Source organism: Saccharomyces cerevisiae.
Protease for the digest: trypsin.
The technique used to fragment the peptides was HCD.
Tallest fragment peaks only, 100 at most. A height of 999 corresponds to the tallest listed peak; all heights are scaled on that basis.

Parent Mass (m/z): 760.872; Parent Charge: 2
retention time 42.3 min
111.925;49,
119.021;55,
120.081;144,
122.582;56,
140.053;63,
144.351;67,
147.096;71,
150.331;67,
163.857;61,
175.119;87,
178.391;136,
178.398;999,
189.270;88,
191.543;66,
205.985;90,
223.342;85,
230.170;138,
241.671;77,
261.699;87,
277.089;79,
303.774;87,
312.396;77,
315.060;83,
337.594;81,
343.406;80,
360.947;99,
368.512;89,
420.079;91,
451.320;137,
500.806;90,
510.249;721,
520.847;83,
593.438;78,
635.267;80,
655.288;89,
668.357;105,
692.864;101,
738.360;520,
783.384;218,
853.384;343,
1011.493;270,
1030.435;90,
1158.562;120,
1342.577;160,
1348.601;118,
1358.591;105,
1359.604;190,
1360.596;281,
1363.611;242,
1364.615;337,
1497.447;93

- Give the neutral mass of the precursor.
  It comes to 1519.729 Da, via (m/z − 1.00728) × 2.

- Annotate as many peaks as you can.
  120.081,imm. F
175.119,y1+
510.249,y4+
668.357,b3+
738.360,y6+
783.384,b4+
853.384,y7+
1011.493,b6+
1158.562,b7+

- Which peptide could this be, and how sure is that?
  [TMTpro]-TFDDIDFMGR (98%)

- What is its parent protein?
  Protein PSP1 (PSP1, P50896), residues 79 to 88.

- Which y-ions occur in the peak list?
  y1, y4, y6 and y7.